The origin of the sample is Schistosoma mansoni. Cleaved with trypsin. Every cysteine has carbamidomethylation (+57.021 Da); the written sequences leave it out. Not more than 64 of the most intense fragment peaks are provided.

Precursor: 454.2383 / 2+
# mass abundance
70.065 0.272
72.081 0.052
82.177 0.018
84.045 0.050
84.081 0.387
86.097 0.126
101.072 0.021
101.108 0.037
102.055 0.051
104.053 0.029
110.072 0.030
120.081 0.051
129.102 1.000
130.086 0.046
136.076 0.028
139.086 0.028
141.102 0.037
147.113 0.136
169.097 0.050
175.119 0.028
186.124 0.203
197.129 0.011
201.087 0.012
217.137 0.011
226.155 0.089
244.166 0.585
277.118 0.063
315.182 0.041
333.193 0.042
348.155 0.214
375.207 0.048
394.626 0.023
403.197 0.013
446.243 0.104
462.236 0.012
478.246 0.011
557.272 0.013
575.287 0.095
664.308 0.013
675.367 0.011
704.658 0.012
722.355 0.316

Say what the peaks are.
147.113,y1
244.166,y2
375.207,y3
446.243,y4
575.287,y5
722.355,y6
186.124,b2
333.193,b3
462.236,b4
664.308,b6
129.102,y1-H2O
130.086,y1-NH3
226.155,y2-H2O
557.272,y5-H2O
169.097,b2-NH3
315.182,b3-H2O
201.087,EA internal
277.118,FE internal
348.155,FEA internal
70.065,immonium P
84.045,immonium E-H2O
84.081,immonium K-NH3
101.108,immonium K
102.055,immonium E
104.053,immonium M
120.081,immonium F

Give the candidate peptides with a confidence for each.
GKFEAMPK (prob. 99%)

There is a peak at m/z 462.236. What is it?
The annotation at m/z 462.236 is b4, which stands for the first 4 residues (GKFE), charge 1+.